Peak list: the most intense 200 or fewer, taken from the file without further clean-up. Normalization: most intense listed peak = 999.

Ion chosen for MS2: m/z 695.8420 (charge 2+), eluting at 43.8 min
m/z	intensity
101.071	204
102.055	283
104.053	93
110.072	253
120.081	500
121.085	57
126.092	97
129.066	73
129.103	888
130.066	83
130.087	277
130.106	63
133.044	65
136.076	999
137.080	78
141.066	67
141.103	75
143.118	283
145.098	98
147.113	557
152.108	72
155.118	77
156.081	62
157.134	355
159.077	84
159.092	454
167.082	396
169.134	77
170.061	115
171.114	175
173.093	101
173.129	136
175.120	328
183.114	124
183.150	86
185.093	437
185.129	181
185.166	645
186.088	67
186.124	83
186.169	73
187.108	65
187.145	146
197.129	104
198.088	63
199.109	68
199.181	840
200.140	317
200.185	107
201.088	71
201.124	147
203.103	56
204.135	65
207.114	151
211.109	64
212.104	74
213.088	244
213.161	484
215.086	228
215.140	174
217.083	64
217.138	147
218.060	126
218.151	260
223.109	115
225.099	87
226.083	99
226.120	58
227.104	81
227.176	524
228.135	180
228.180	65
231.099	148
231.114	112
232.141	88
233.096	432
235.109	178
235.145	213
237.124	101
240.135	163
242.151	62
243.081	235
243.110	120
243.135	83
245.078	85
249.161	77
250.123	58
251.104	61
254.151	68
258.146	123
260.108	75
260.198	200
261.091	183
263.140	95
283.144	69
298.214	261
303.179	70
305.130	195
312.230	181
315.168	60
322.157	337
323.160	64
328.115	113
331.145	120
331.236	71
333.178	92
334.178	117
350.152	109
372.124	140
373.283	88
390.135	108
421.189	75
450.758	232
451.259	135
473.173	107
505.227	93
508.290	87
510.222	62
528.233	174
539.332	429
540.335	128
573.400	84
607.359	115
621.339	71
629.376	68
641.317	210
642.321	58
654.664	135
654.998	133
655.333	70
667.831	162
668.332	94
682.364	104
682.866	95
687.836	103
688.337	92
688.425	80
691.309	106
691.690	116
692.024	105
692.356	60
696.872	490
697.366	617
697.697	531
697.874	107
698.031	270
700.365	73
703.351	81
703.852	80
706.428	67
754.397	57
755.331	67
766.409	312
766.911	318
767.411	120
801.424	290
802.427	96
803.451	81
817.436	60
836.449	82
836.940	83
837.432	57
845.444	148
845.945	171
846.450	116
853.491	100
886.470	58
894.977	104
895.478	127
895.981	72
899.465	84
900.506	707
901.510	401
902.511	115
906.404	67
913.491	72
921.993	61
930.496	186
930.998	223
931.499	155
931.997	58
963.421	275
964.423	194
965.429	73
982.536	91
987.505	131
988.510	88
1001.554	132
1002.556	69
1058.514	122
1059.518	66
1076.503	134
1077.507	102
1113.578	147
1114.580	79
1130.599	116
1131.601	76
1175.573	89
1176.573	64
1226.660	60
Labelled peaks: y1 (147.113), y2 (260.198), y3 (373.283), y5 (573.400), y6 (688.425), y7 (803.451), y8 (900.506), y8++ (450.758), y9 (1001.554), y10 (1130.599), b2 (261.091), b3 (390.135), y1-H2O (129.103), y1-NH3 (130.087), y10-NH3 (1113.578), b2-H2O (243.081), b3-H2O (372.124), b4-H2O (473.173), a1 (102.055), a2 (233.096), imm(M) (104.053), y1-H2O 13C (130.106), y8++ 13C (451.259), y8 13C (901.510), y8 13C2 (902.511), y9 13C (1002.556), y10-NH3 13C (1114.580), y10 13C (1131.601)
ID: EMETPDDSLIIK
Confidence in the match: probable
Mods: none
Calculated mass: 1389.6697 Da
Error: -0.2 ppm
Matched intensity: 19%
Bond coverage: 9 of 11
Likely co-fragmented peptide: LVVIGSQWGDEGK/2 at m/z 694.36, with y2 (204.135), b2 (213.161), b3 (312.230), y3 (333.178), y5 (505.227), y6 (691.309), y8 (906.404), y9 (963.421), y10 (1076.503), y11 (1175.573)

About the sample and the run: Sample conditions: organism: mouse cecal microbiota; treatment: 100% U-13C glucose labelling; medium: deoxygenated M9 medium with 0.3 g/L sodium thioglycolate; setting: anaerobic incubation. Protein digestion was performed with trypsin. Spectra were recorded on Orbitrap Fusion Lumos using HCD fragmentation.